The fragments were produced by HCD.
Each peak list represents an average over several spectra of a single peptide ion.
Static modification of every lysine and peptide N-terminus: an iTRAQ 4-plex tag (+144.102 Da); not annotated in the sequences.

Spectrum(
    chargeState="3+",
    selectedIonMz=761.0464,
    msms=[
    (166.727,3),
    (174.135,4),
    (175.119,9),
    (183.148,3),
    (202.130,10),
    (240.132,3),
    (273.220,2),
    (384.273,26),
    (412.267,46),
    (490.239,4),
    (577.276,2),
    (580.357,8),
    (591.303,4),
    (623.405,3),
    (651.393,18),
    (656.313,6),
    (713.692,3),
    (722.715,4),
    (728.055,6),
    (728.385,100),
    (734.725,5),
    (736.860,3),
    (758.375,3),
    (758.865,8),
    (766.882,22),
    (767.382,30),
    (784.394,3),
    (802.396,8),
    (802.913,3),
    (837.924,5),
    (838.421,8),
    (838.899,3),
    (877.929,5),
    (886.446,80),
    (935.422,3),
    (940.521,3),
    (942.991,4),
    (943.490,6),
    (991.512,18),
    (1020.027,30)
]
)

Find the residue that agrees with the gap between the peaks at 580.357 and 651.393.
Gap of 71.036 observed, consistent with residue mass 71.037 for alanine (A).

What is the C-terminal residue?
Arginine, R.

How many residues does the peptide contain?
A total of 19 residues.

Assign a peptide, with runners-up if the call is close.
GPLPAAPPTAPERQPS[Phospho]WER - 85% / GPLPAAPPT[Phospho]APERQPSWER - 15%
Localization is not certain.

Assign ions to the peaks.
174.135 = a1, 175.119 = y1, 202.130 = b1, 240.132 = PAA internal, 384.273 = a3, 412.267 = b3, 490.239 = y3, 580.357 = b5, 623.405 = a6, 651.393 = b6, 656.313 = y5-H3PO4, 728.385 = precursor-H3PO4^3, 766.882 = y13-H3PO4^2, 767.382 = y13-H3PO4^2+i, 802.396 = y14-H3PO4^2, 837.924 = y15-H3PO4^2, 838.421 = y15-H3PO4^2+i, 886.446 = y16-H3PO4^2, 935.422 = y16^2, 942.991 = y17-H3PO4^2, 943.490 = y17-H3PO4^2+i, 991.512 = y18-H3PO4^2

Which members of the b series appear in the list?
b1, b3, b5 and b6.

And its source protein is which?
Reticulon-4 (Rtn4, Q99P72), residues 90 to 108.

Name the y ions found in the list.
y1, y3 and y16.